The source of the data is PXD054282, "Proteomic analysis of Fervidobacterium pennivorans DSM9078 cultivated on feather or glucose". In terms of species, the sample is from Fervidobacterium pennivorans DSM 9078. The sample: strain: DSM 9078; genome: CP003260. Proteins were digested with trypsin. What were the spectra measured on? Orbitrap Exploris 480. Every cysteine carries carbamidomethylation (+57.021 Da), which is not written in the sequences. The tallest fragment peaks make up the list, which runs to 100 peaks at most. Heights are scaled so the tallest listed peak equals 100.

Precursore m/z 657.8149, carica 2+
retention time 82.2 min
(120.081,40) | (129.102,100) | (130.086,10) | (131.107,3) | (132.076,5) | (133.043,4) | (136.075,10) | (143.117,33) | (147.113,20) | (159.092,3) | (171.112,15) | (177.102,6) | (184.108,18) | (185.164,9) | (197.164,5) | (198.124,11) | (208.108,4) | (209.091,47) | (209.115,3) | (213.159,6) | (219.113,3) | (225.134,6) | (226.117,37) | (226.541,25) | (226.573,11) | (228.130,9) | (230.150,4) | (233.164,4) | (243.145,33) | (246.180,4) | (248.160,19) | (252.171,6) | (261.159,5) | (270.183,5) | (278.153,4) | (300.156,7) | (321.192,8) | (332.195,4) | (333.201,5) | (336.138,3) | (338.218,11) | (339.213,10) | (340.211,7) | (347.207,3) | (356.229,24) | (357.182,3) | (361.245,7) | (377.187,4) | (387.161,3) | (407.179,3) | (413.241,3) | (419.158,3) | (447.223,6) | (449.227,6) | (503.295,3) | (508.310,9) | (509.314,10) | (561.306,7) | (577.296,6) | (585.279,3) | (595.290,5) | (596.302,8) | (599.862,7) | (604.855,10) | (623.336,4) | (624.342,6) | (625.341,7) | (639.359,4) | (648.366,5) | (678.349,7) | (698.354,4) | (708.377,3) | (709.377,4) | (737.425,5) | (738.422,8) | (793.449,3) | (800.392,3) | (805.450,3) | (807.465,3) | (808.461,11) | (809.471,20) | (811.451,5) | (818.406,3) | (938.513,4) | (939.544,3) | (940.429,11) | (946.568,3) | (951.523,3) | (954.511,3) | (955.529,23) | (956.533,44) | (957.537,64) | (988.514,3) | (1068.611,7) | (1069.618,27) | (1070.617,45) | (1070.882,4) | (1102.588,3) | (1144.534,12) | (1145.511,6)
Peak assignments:
120.081  F immonium
129.102  y1-H2O
130.086  y1-NH3
143.117  a2
147.113  y1
171.112  b2
228.130  b3
278.153  y2
577.296  y5
678.349  y6
940.429  y8
Leading candidate: AVGFMMTDALMK - 80%
Measured neutral mass: 1313.615 Da